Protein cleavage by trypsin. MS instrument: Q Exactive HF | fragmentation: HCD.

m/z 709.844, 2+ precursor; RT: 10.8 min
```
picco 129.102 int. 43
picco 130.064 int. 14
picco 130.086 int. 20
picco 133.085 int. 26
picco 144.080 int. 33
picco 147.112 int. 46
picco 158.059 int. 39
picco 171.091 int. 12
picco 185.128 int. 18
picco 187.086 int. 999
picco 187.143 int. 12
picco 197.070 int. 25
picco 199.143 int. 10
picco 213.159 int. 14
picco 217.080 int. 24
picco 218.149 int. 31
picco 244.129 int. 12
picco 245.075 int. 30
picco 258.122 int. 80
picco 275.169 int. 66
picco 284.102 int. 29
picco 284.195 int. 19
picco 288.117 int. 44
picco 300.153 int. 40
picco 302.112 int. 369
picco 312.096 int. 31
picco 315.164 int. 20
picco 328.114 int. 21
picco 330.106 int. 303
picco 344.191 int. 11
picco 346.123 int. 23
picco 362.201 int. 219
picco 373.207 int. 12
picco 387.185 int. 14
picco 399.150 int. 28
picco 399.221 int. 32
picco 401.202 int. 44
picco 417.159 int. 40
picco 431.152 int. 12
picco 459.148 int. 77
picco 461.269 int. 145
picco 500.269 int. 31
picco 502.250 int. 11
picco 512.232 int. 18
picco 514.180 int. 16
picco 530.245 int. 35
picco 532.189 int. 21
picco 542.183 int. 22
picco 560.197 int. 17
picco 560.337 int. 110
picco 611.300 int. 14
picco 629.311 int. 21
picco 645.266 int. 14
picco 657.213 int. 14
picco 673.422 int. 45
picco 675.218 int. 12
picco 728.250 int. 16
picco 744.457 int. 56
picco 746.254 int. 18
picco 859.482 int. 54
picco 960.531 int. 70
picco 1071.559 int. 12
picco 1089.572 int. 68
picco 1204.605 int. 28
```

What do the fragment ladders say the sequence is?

The 2+ precursor ion, m/z 709.844, has neutral mass 1417.673 Da.

Here is the y series, read from the C-terminus and starting from water plus a proton (19.018):
y1 147.112: +128.094 = K
y2 218.149: +71.037 = A
y3 275.169: +57.020 = G
y4 362.201: +87.032 = S
y5 461.269: +99.068 = V
y6 560.337: +99.068 = V
y7 673.422: +113.085 = L/I
y8 744.457: +71.035 = A
y9 859.482: +115.025 = D
y10 960.531: +101.049 = T
y11 1089.572: +129.041 = E
y12 1204.605: +115.033 = D
The whole peptide (MH+) lies 214.08 above the last y ion, matching W with the terminal +27.99

Beginning at a proton (1.007), read the b ions from the N-terminus:
b ion 330.106: +329.099 = a gap, not read here
b ion 459.148: +129.042 = E
b ion 560.197: +101.049 = T
b ion 675.218: +115.021 = D
b ion 746.254: +71.036 = A

The match is the peptide [Formyl]-WDETDAIVVSGAK. Its calculated mass is 1417.673 Da. The ladders do not distinguish L from I.

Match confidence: probable
Assigned peaks:
- a1, 187.09
- a2, 302.11
- b2, 330.11
- y4, 362.20
- y5, 461.27
- y6, 560.34
- b3, 459.15
- y10, 960.53
- y11, 1089.57
- y3, 275.17
- y8, 744.46
- y9, 859.48
- y1, 147.11
- y7, 673.42
- TDA internal, 288.12
- TDAI internal, 401.20
- y1-H2O, 129.10
- DAI internal, 300.15
- ETDA internal, 417.16
- DAIV internal, 399.22
- y2, 218.15
- b2-H2O, 312.10
- DE internal, 245.08
- y12, 1204.61
- TD internal, 217.08
- DET internal, 346.12
- b4-H2O, 542.18
- DET-H2O internal, 328.11
- VSGA internal, 315.16
- y1-NH3, 130.09
- AIV internal, 284.20
- b6, 746.25
- AI internal, 185.13
- b4, 560.20
- b6-H2O, 728.25
- IV internal, 213.16
- b5-H2O, 657.21
- a3, 431.15
- y11-H2O, 1071.56
- VSG internal, 244.13
- b5, 675.22
- y4-H2O, 344.19
- VV internal, 199.14